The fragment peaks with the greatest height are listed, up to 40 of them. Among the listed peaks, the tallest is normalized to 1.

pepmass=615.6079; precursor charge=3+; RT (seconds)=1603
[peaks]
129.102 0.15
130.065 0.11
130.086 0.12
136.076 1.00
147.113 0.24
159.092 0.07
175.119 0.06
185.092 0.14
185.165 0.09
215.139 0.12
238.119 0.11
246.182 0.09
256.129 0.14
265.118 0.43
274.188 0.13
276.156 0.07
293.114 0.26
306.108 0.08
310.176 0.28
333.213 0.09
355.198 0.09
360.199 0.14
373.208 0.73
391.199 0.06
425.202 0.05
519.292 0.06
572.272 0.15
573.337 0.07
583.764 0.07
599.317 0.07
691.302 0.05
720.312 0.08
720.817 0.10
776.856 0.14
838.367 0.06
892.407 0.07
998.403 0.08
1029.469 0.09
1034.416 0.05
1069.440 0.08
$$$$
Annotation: 147.11 y1, 246.18 y2, 333.21 y3, 519.29 y4, 892.41 y7, 1029.47 y8, 583.76 y9++, 720.31 y12++, 776.86 y13++, 293.11 b2, 129.10 y1-H2O, 130.09 y1-NH3, 265.12 a2, 136.08 Y immonium, 159.09 W immonium, 720.82 y12++ isotope
Matches:
1) YELSGEHHDEEWSVK - high
Formula: C81H113N21O29
Theoretical neutral mass: 1843.8013 Da
Matched intensity: 51%
Backbone bonds with an ion: 9 of 14
Protein match: Adenosine deaminase 2 (ADA2, Q9NZK5)
Position in protein: 253-267
Protein's organism: Homo sapiens
Residues the ladder does not order: Y1-E2, S4-E6, D9-E11

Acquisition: Source organism: Homo sapiens. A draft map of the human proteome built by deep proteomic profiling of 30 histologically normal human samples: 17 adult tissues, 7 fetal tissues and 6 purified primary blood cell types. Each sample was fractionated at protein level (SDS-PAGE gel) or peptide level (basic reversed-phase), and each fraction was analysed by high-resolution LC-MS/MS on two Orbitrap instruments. The sample: clinical group: histologically normal; time: adult; material: monocytes; extract: basic reversed-phase peptide fractionation; method: basic reversed-phase fractionation, LTQ Orbitrap Elite; fraction: 15. Fragmentation was carried out by HCD.